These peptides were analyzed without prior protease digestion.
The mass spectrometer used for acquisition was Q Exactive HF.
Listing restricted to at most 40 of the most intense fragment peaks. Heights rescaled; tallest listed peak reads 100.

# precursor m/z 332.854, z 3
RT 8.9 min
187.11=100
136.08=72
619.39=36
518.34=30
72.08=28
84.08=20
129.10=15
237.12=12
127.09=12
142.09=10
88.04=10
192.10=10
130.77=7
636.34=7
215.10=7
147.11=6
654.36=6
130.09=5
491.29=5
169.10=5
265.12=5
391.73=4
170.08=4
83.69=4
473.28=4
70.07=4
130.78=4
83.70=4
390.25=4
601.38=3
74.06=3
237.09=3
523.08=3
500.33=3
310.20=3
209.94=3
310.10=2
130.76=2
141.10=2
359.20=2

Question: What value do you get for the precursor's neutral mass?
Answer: Subtract 1.00728 from the m/z and multiply the result by 3: 995.540 Da.

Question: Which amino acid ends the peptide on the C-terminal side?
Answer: Residue: lysine (K).

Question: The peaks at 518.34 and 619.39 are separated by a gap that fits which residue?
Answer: Gap of 101.05 observed, consistent with residue mass 101.05 for threonine (T).

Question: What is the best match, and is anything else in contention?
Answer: DVYTSRKK - very strong

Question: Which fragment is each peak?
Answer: 72.08 is imm. V, 74.06 is y1 2+, 84.08 is imm. K-NH3, 88.04 is a1, 129.10 is y1-H2O, 130.09 is y1-NH3, 136.08 is imm. Y, 147.11 is y1, 187.11 is a2, 215.10 is b2, 237.12 is internal YT-CO, 265.12 is internal YT, 310.20 is y5 2+, 391.73 is y6 2+, 473.28 is internal TSRK, 500.33 is y4-H2O, 518.34 is y4, 601.38 is y5-H2O, 619.39 is y5

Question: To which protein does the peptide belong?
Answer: DCC-interacting protein 13-alpha (APPL1, Q9UKG1), residues 166 to 173.

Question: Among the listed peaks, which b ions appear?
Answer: b2.

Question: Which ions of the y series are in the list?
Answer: y1, y4, y5 and y6.